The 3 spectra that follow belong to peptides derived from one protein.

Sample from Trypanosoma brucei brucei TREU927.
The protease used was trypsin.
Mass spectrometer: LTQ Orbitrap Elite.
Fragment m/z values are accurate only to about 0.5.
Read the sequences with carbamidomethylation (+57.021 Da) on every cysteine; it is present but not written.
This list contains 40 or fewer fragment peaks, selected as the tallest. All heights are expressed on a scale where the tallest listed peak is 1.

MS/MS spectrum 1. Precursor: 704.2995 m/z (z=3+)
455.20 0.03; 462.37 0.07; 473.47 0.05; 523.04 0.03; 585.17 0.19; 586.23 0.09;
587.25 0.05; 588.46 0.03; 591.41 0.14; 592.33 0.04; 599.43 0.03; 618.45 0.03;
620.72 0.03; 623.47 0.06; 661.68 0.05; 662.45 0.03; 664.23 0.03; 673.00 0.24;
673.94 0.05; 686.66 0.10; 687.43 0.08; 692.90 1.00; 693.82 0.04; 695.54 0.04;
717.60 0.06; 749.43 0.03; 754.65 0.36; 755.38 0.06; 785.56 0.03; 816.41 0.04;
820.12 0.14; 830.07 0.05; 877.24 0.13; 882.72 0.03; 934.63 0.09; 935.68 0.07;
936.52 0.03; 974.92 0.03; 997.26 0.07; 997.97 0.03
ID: ENDNMYYHVCWHSSIR (99%)
Identified fragments:
m/z 462.37: y4
m/z 599.43: y5
m/z 591.41: y9++
m/z 673.00: y10++
m/z 754.65: y11++
m/z 820.12: y12++
m/z 877.24: y13++
m/z 585.17: y13+++
m/z 934.63: y14++
m/z 455.20: b4-H2O

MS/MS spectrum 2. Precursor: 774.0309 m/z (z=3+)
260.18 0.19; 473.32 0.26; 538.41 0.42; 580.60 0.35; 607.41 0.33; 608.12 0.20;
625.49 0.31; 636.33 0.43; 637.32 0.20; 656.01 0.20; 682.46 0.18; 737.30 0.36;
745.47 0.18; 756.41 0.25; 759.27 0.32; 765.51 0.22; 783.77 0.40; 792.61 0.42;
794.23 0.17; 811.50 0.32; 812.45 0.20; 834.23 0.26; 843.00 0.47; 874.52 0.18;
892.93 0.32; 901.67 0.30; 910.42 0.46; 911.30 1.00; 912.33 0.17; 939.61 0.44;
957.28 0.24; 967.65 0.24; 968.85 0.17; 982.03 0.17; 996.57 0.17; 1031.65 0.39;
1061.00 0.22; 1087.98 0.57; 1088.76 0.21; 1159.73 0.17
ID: DGWNYTPLFDTAQWSFMLK (99%)
Identified fragments:
m/z 260.18: y2
m/z 538.41: y4
m/z 625.49: y5
m/z 811.50: y6
m/z 939.61: y7
m/z 792.61: y13++
m/z 843.00: y14++
m/z 473.32: b4
m/z 636.33: b5
m/z 737.30: b6
m/z 656.01: b11++
m/z 1087.98: b18++
m/z 682.46: b12-H2O++
m/z 834.23: y14-H2O++ or b7
m/z 637.32: b5 M+1
m/z 812.45: y6 M+1

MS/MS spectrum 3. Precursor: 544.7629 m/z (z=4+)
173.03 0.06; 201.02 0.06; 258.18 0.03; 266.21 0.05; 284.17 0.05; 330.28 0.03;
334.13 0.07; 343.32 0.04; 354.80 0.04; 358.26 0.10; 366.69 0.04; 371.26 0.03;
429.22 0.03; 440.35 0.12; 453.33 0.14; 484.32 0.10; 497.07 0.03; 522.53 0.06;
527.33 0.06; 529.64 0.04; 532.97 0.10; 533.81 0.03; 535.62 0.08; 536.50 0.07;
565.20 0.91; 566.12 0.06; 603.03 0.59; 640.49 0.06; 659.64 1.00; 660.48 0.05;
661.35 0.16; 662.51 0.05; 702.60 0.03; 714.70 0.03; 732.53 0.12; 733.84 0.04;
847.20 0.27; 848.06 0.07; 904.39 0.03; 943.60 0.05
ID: AEGLLPEDYVHEDRVYDR (99%)
Identified fragments:
m/z 453.33: y3
m/z 354.80: y5++
m/z 733.84: y11++
m/z 532.97: y12+++
m/z 847.20: y13++
m/z 565.20: y13+++
m/z 603.03: y14+++
m/z 659.64: y16+++
m/z 201.02: b2
m/z 258.18: b3
m/z 371.26: b4
m/z 484.32: b5
m/z 173.03: a2

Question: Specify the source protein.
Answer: Uncharacterized protein (Tb06.4M18.330, Q584U8).

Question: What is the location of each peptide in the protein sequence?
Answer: DGWNYTPLFDTAQWSFMLK (187-205), ENDNMYYHVCWHSSIR (290-305), AEGLLPEDYVHEDRVYDR (348-365).

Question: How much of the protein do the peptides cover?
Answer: That is 53 of 396 residues, so 13%.